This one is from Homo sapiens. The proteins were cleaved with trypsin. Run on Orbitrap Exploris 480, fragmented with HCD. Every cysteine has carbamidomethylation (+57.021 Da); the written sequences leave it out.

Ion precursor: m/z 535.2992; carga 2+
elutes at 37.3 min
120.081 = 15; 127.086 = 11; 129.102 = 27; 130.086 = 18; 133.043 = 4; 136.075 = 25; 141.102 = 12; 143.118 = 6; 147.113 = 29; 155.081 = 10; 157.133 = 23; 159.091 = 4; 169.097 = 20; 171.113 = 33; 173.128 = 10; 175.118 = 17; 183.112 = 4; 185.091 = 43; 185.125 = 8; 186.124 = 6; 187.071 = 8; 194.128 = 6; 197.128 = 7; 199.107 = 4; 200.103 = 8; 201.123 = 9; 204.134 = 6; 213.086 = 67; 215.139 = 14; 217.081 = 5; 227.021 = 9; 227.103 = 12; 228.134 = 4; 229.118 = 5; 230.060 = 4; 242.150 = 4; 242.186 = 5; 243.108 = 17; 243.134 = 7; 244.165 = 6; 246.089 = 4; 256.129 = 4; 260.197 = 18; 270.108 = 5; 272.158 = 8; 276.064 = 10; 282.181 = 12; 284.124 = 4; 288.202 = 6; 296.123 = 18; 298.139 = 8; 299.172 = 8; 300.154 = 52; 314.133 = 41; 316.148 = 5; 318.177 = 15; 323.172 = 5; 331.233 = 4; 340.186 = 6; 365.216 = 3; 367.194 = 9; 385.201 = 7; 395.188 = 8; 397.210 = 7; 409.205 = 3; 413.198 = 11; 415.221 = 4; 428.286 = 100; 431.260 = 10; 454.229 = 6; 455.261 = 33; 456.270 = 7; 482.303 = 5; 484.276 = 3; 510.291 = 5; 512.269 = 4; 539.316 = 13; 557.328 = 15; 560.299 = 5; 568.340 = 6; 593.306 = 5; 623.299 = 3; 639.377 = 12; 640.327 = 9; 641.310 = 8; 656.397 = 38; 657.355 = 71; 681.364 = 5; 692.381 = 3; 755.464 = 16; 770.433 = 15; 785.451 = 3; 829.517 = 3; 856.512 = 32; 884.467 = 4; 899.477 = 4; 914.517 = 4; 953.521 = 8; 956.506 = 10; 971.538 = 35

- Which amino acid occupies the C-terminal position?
  K (lysine).

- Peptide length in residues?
  The peptide is 10 residues long.

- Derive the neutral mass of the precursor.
  The calculation (m/z − 1.00728) × 2 returns 1068.584 Da.

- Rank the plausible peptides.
    LGELPEINGK [99%]

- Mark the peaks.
  y1-H2O 129.102; y1-NH3 130.086; a2 143.118; y1 147.113; b2 171.113; y2-H2O 186.124; y2 204.134; a3 272.158; b3 300.154; y3 318.177; internal ELP 340.186; internal GELP 397.210; y4 431.260; internal PEIN 454.229; b5 510.291; y5 560.299; y6-NH3 640.327; y6 657.355; y7 770.433; y8 899.477; y9 956.506

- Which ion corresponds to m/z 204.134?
  The identity of the m/z 204.134 peak is y2: the last 2 residues (GK), charge 1+.

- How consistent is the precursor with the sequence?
  Expected m/z 535.2980; deviation +2.2 ppm.